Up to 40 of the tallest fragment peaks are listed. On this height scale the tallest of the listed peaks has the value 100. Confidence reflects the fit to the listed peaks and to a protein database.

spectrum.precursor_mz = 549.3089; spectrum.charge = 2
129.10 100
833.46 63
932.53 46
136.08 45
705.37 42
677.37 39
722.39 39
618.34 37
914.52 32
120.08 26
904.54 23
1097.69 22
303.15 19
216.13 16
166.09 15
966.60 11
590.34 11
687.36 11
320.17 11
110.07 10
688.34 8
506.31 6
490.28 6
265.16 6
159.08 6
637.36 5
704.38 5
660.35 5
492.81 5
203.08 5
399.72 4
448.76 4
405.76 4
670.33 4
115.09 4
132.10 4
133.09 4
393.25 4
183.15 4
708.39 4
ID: YRIGQSKVF (confident)
PTMs: none
Elemental formula: C51H80N14O13
Theoretical neutral mass: 1096.6029 Da
Protein match: Myosin-9 (MYH9, P35579)
Residues: 754-762
Order taken from the database: Y1-R2, I3-G4
Interpreted peaks: 120.08 [F immonium] | 136.08 [Y immonium] | 166.09 [y1] | 216.13 [internal SK] | 265.16 [y2] | 303.15 [b2-NH3] | 320.17 [b2] | 393.25 [y3] | 490.28 [b4] | 590.34 [a5] | 618.34 [b5] | 677.37 [a6] | 687.36 [b6-H2O] | 688.34 [b6-NH3] | 705.37 [b6] | 833.46 [b7] | 904.54 [a8] | 914.52 [b8-H2O] | 932.53 [b8]

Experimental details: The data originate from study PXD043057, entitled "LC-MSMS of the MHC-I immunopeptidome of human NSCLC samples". organism=Homo sapiens. Experimental condition: material: lung tumor tissue; clinical group: non-small cell lung carcinoma; extract: MHC class I immunoprecipitation (W6/32), eluted peptides. A protease was not used on the sample before the peptides were measured. Spectra were acquired on orbitrap.